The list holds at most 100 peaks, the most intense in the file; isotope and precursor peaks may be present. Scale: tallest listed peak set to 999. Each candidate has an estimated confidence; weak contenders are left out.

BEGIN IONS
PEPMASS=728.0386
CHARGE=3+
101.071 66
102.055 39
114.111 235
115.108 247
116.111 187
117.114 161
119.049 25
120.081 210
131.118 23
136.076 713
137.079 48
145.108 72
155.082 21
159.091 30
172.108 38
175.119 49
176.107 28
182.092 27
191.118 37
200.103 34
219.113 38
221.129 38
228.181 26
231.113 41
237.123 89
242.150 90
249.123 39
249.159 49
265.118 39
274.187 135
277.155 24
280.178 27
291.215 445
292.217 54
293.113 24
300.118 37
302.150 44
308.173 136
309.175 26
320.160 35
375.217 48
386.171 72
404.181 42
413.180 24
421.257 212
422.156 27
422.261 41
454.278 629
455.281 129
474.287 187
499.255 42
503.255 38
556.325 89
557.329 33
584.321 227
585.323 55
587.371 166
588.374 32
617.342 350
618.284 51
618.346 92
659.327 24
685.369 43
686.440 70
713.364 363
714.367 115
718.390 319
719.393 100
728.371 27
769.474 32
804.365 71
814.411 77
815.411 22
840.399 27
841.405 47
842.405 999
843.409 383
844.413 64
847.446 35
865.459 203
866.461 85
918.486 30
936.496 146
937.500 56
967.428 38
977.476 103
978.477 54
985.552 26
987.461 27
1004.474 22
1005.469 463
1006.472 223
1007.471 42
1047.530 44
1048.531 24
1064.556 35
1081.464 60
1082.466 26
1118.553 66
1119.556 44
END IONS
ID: (itraq4)-YLYEEYLQAFTYYK(itraq4)
Certainty: 0.99
Other candidates: n/a
Mods: an iTRAQ 4-plex tag on the N-terminus and an iTRAQ 4-plex tag on K14
Elemental formula: C102[13C]6H148N18[15N]2O28
Calculated monoisotopic mass: 2181.0914 Da
Mass error: +1.2 ppm
Source protein: ATP-binding cassette sub-family D member 3 (Abcd3, P55096)
Residues: 161-174
Protein's organism: Mus musculus
Neutral mass: 2181.094 Da
Order not shown by the fragments: none
Interpreted peaks: 842.41 b5, 136.08 imm Y, 454.28 y2, 1005.47 b6, 291.22 y1, 843.41 b5 isotope, 713.36 b4, 617.34 y3, 718.39 y4, 115.11 tag reporter, 114.11 tag reporter, 584.32 b3, 1006.47 b6 isotope, 421.26 b2, 120.08 imm F, 865.46 y5, 116.11 tag reporter, 117.11 tag reporter, 936.50 y6, 308.17 b1, 274.19 y1-NH3, 455.28 y2 isotope, 714.37 b4 isotope, 977.48 a6, 719.39 y4 isotope, 618.35 y3 isotope, 242.15 internal LQ, 556.33 a3, 237.12 internal TY-CO, 866.46 y5 isotope, 814.41 a5, 145.11 cleaved tag, 1118.55 b7, 101.07 imm Q, 844.41 b5 2nd isotope, 937.50 y6 isotope, 585.32 b3 isotope, 978.48 a6 isotope, 292.22 y1 isotope, 249.16 internal LY-CO, 137.08 imm Y isotope, 302.15 internal AFT-H2O, 1119.56 b7 isotope, 1047.53 y7-NH3, 685.37 a4, 1007.47 b6 2nd isotope, 231.11 internal FT-H2O, 422.26 b2 isotope, 102.06 imm E, 249.12 internal FT, 265.12 internal TY, 219.11 internal AF, 221.13 internal FT-CO, 172.11 internal QA-CO, 191.12 internal AF-CO, 1064.56 y7, 320.16 internal AFT, 847.45 y5-H2O, 200.10 internal QA, 557.33 a3 isotope, 918.49 y6-H2O, 280.18 a1, 987.46 b6-H2O, 422.16 internal YEE, 309.18 b1 isotope, 293.11 internal YE, 277.16 internal LY, 1048.53 y7-NH3 isotope, 815.41 a5 isotope

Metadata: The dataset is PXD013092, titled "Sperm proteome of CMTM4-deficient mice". The sample is from Mus musculus. Sample details: material: sperm; itraq mix: Cmtm4 knockout and wild type. Enzyme used for proteolysis: trypsin. Instrument = Q Exactive.